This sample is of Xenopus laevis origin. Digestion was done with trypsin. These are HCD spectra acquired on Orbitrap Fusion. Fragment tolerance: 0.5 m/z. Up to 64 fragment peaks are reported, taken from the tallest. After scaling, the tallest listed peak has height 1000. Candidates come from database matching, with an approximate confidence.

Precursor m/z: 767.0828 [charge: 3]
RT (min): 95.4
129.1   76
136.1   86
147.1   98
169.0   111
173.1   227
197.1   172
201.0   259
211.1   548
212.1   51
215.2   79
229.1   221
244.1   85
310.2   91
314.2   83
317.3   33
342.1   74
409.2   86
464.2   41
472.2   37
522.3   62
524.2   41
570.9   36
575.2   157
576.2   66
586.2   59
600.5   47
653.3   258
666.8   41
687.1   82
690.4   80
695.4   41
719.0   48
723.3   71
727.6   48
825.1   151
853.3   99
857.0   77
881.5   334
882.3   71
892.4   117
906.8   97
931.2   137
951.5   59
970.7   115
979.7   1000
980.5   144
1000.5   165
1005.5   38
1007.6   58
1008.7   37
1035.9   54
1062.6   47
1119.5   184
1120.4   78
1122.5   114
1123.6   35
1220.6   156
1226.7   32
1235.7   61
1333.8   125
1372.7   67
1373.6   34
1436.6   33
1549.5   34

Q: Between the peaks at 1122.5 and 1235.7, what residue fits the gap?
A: The step is 113.2; leucine or isoleucine (L/I) has residue mass 113.1 and matches it.

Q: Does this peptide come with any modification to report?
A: Yes. To report: acetylation on the N-terminus.

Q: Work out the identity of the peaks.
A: [(129.1, "y1-H2O"), (136.1, "imm(Y)"), (147.1, "y1"), (201.0, "a2"), (211.1, "b2-H2O"), (229.1, "b2"), (314.2, "a3"), (342.1, "b3"), (409.2, "y3"), (522.3, "y4"), (653.3, "y16^3+"), (687.1, "y11^2+"), (825.1, "y13^2+"), (881.5, "y14^2+"), (931.2, "y15^2+"), (970.7, "y16-H2O^2+"), (979.7, "y16^2+"), (1007.6, "y8"), (1008.7, "y8 isotope"), (1035.9, "y17^2+"), (1122.5, "y9"), (1123.6, "y9 isotope"), (1235.7, "y10"), (1372.7, "y11"), (1373.6, "y11 isotope")]

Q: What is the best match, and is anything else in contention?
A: [Acetyl]-SVLPVLFEHIDKNQDLYVK
Reliability: very strong

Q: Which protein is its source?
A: Cytosolic non-specific dipeptidase (cndp2.L, Q6DJK5), residues 2 to 20; it is shared, with other genes numbering 1.